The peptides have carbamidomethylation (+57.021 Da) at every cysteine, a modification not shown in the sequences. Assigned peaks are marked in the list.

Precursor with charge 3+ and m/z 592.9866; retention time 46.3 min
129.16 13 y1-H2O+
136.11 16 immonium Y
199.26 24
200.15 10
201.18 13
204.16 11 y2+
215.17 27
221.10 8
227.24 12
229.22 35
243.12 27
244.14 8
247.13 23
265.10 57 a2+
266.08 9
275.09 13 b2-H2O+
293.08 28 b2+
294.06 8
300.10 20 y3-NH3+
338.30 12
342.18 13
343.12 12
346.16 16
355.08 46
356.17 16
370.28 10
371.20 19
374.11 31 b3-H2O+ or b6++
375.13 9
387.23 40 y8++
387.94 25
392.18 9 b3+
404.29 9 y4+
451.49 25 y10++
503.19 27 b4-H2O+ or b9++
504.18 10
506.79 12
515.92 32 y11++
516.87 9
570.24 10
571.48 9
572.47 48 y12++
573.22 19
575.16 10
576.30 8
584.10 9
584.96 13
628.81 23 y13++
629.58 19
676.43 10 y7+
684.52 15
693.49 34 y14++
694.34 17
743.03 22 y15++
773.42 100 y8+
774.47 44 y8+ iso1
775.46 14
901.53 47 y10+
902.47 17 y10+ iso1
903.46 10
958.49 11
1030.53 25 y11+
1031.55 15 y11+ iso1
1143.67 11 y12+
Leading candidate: EYVEILEGAPGSKSLGK
Match probability: 0.99
Alternatives: none in contention
Modified residues: none
Chemical formula: C79H129N19O27
Share of listed intensity explained: 56%
Bond coverage: 10 of 16
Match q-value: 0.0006
Residues the ladder does not order: E1-Y2, G8-A9, G11-K13, S14-L15, G16-K17

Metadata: Sample from Sus scrofa domesticus. Sample details: strain: Duroc; material: seminal plasma extracellular vesicles; method: nano-LC C18, Orbitrap Fusion Lumos, positive mode, data-dependent acquisition. The protein sample was treated with trypsin for digestion. The method of fragmentation was HCD. Expect fragment mass errors of up to 0.5 m/z.